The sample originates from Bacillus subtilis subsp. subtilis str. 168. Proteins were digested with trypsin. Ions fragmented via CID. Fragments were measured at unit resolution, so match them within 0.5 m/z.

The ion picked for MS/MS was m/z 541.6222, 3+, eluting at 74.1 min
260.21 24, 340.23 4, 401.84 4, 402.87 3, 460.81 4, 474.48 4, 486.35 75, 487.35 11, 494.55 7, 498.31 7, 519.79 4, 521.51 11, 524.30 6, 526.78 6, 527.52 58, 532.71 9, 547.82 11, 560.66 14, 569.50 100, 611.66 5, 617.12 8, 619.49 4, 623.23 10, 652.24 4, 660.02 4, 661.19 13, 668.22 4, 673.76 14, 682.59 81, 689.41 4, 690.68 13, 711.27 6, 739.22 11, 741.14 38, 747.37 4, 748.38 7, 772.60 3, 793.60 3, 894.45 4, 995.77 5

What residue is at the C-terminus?
K (lysine).

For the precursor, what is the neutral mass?
Computed: 1621.845 Da. Method: (m/z − 1.00728) × 3.

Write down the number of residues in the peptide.
Its length is 13 residues.

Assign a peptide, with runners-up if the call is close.
(+43.01)-VTFKREAFDPEIK
How sure: fairly high, 85%
Close rivals: anything else (very low, 15%)

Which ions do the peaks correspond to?
260.21 y2
486.35 y4
748.38 y6
617.12 y10 2+
690.68 y11 2+
741.14 y12 2+
569.50 b9 2+
682.59 b11 2+
739.22 b12 2+
560.66 b9-H2O 2+ or b9-NH3 2+
673.76 b11-H2O 2+ or b11-NH3 2+
487.35 y4 iso1